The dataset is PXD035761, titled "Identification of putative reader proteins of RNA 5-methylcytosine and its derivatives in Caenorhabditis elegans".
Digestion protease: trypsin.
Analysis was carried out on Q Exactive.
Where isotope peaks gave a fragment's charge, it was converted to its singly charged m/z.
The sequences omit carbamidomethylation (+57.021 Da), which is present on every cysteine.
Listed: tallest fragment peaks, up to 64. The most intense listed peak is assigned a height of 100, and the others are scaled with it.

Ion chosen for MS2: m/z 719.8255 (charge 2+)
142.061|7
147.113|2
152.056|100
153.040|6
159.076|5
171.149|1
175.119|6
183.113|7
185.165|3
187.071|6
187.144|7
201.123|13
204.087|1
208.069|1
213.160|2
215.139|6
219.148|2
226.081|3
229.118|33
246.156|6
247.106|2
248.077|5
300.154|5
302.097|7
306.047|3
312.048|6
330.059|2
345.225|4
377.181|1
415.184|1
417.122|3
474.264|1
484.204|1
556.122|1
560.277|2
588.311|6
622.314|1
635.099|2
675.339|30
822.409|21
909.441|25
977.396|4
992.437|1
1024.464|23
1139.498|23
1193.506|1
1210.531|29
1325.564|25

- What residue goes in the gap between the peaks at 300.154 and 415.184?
  The spacing comes out at 115.030. That corresponds to aspartate (D), residue mass 115.027.

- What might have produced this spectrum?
    IDADDSFSNEVAR | near certain, 99%

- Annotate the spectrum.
  159.076: int(DA-CO)
175.119: y1
187.071: int(DA)
201.123: a2
229.118: b2
246.156: y2
300.154: b3
302.097: int(DAD)
345.225: y3
415.184: b4
417.122: int(DADD)
474.264: y4
588.311: y5
675.339: y6
822.409: y7
909.441: y8
1024.464: y9
1139.498: y10
1193.506: b11
1210.531: y11
1325.564: y12